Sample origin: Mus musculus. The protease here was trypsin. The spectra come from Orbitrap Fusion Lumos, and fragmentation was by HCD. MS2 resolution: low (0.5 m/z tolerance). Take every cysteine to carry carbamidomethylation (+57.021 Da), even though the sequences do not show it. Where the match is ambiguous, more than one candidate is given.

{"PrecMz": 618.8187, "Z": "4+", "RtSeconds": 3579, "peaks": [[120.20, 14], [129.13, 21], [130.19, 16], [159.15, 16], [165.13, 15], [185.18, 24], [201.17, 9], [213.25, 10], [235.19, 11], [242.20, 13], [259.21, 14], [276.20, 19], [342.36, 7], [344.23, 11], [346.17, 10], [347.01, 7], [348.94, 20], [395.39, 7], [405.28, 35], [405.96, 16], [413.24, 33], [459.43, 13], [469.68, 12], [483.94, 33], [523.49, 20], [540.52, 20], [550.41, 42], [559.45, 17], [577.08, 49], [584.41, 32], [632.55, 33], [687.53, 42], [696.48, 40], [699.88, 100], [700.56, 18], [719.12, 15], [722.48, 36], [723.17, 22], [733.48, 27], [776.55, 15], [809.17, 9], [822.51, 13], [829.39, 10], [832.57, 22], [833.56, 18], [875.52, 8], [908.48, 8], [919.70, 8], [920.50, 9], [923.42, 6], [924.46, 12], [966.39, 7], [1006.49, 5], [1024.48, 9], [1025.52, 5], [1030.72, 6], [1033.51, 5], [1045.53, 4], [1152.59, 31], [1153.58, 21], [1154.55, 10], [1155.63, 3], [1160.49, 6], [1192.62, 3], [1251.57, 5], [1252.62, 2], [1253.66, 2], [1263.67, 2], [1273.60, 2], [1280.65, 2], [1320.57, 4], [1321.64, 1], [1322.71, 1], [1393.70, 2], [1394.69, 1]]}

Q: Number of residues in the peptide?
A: It has 21 residues.

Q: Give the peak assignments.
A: 559.45 y5, 696.48 y6, 348.94 y6(2+), 405.28 y7(2+), 924.46 y8, 1152.59 y10, 577.08 y10(2+), 1280.65 y11, 1393.70 y12, 822.51 y14(2+), 1030.72 y18(2+), 687.53 y18(3+), 733.48 y19(3+), 276.20 b2, 413.24 b3, 829.39 b7, 966.39 b8, 483.94 b8(2+), 540.52 b9(2+), 1192.62 b10, 1320.57 b11, 832.57 b14(2+), 129.13 y1-18, 201.17 y2-17, 1263.67 y11-17, 259.21 b2-17, 700.56 b12-18(2+), 120.20 imm F, 1153.58 y10 iso1, 1321.64 b11 iso1, 1394.69 y12 iso1

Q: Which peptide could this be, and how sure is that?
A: FQHPSTMHILQPMDIHVELAK
ID confidence: 0.99

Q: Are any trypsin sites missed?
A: It has none.

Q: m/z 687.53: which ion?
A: The m/z 687.53 peak is y18(3+), meaning the last 18 residues (PSTMHILQPMDIHVELAK), charge 3+.

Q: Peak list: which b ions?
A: b2, b3, b7, b8, b9, b10, b11 and b14.

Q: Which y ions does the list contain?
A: y5, y6, y7, y8, y10, y11, y12, y14, y18 and y19.